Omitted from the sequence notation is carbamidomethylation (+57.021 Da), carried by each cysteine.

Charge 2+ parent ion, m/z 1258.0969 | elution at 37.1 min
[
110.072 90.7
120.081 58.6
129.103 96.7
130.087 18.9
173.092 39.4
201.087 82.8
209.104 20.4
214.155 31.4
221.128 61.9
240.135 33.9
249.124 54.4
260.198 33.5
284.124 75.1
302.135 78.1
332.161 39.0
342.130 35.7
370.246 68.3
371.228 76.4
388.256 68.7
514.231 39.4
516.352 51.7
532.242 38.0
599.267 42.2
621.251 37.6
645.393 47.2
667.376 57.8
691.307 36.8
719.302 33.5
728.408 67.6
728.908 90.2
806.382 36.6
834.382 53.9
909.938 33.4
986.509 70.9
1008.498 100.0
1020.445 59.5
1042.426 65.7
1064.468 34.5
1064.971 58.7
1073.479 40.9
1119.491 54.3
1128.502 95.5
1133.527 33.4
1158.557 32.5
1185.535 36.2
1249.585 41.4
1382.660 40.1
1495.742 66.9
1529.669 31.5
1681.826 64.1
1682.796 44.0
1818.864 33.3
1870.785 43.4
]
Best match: AETFTFHADICTLPEDEKQIK + a sodium ion in place of a proton (+21.982 Da) (site open)
Est. probability: 0.90
Neutral mass: 2514.179 Da
Fragment matches: 1008.498: y8, 129.103: y1-H2O, 1128.502: b19²⁺, 110.072: imm. H, 201.087: b2, 302.135: b3, 371.228: y3-NH3, 284.124: b3-H2O, 388.256: y3, 370.246: y3-H2O, 1495.742: y12, 221.128: internal TF-CO, 1020.445: b9, 1064.971: b18²⁺ isotope, 120.081: imm. F, 249.124: internal TF, 1119.491: b19-H2O²⁺, 834.382: b7, 516.352: y4, 645.393: y5, 1870.785: b16, 1249.585: parent-NH3²⁺, 1382.660: y11, 173.092: a2, 532.242: b5-H2O, 621.251: internal PE(+21.98)DEK, 806.382: a7, 1064.468: b18²⁺, 260.198: y2, 1133.527: b10, 909.938: y15²⁺, 1818.864: y15, 209.104: internal HA, 130.087: y1-NH3

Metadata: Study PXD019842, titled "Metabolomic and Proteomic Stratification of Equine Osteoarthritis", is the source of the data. The sample was taken from Equus caballus. Synovial fluid treated with hyaluronidase and filtered; native or ProteoMiner-depleted; trypsin (plus Lys-C for depleted) digestion; nanoLC Q Exactive, 60, 90 or 120 min gradients. Sample details: material: synovial fluid; extract: native (no depletion). Cleavage enzyme: trypsin. Spectra were acquired on Q Exactive.